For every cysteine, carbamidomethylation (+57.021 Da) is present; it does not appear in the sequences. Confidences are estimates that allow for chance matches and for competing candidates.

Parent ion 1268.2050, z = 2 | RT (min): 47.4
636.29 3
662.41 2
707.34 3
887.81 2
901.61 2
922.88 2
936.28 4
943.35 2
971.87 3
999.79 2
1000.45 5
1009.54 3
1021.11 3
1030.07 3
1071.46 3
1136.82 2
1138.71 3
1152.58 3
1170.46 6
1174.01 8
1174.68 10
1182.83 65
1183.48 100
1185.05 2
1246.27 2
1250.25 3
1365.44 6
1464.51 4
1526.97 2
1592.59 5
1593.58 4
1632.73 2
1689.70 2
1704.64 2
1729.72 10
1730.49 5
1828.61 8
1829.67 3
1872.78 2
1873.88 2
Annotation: 1009.54 is y(9), 1365.44 is y(12), 1464.51 is y(13), 1592.59 is y(14), 1729.72 is y(15), 1828.61 is y(16), 999.79 is y(18)^2+, 1183.48 is y(22)^2+, 707.34 is b(8), 943.35 is b(10), 1071.46 is b(11), 1170.46 is b(12), 1689.70 is b(16), 1174.01 is y(22)-H2O^2+, 1152.58 is b(12)-H2O, 1593.58 is y(14) isotope, 1829.67 is y(16) isotope
Match: AVPPATGIVHQVNIEYLASVVTEK (0.99)
Mods: none
Chemical formula: C115H187N29O35
Error: +8.3 ppm
Explained intensity: 56%
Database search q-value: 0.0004
Taxon: Trichococcus patagoniensis
Measured neutral mass: 2534.395 Da

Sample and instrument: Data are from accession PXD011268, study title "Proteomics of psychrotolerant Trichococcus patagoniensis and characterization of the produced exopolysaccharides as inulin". The biological source of the sample is Trichococcus patagoniensis. Experimental condition: strain: DSM 18806T; material: cells; treatment: growth at 30 °C; extract: French press lysate, in-gel tryptic digest; fraction: gel slice a. Proteins were subjected to digestion with trypsin. Fragmentation: CID; instrument: LTQ Orbitrap. Fragment m/z values are accurate only to about 0.5.